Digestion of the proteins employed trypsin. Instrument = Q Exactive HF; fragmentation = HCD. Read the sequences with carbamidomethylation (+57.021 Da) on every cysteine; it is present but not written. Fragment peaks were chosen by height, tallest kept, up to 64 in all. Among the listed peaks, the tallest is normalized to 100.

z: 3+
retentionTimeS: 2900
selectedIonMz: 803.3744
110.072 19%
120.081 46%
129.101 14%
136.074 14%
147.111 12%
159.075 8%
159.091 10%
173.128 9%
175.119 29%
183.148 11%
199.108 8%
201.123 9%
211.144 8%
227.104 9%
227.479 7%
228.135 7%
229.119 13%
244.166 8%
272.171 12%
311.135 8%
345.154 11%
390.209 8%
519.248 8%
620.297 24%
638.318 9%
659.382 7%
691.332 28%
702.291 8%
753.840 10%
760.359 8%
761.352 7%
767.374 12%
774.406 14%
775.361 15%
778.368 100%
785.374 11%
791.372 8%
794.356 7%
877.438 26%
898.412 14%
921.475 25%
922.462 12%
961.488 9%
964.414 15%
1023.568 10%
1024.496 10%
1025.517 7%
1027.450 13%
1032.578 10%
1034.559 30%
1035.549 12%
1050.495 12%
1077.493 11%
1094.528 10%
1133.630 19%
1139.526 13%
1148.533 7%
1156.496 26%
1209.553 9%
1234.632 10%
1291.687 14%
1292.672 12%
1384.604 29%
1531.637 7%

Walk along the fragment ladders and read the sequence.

The neutral mass calculated from the precursor m/z 803.3744 and charge 3+ is 2407.101 Da.

Stepping through the y ions from the C-terminus, beginning from water plus a proton (19.018):
y1 175.119: +156.101 = R
y3 390.209: +215.090 = a gap that may be N + T, or Q + S (this step gives no order)
y4 519.248: +129.039 = E
y5 620.297: +101.049 = T
y6 691.332: +71.035 = A
y7 778.368: +87.036 = S
y8 877.438: +99.070 = V
y9 1024.496: +147.058 = F
y10 1139.526: +115.030 = D
Spacing between the final y ion and MH+: 1268.58 = a stretch of undetermined residues

b ions: N-terminus first, starting mass one proton (1.007):
b 638.318: +637.311 = a stretch of undetermined residues
b 767.374: +129.056 = E
b 898.412: +131.038 = M
b 1027.450: +129.038 = E
b 1156.496: +129.046 = E
b 1384.604: +228.108 = a gap that may be D + L/I, or E + V, or M + P (this step gives no order)

From b 1156.496, y 1139.526 and the neutral mass: 113.09 = L/I

Reading, N- to C-terminus: <gap 637.311>EMEELDFVSATE<gap 215.090>R (unresolved stretches are given as masses). I and L are not distinguished.

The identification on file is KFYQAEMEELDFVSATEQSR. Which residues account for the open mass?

The gap of 637.311 is KFYQA, calculated 637.322.
The gap of 215.090 is QS, calculated 215.091.
Calculated mass 2407.100 Da; observed 2407.101 Da.

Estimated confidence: 99%
Annotated peaks: y1 = 175.119, y3 = 390.209, y4 = 519.248, y5 = 620.297, y6 = 691.332, y7 = 778.368, y8 = 877.438, y9 = 1024.496, y10 = 1139.526, b5 = 638.318, b6 = 767.374, b7 = 898.412, b8 = 1027.450, b9 = 1156.496, b11 = 1384.604, y7-H2O = 760.359, y7-NH3 = 761.352, internal SA = 159.075, internal LD-CO = 201.123, internal LD = 229.119, immonium F = 120.081, immonium Y = 136.074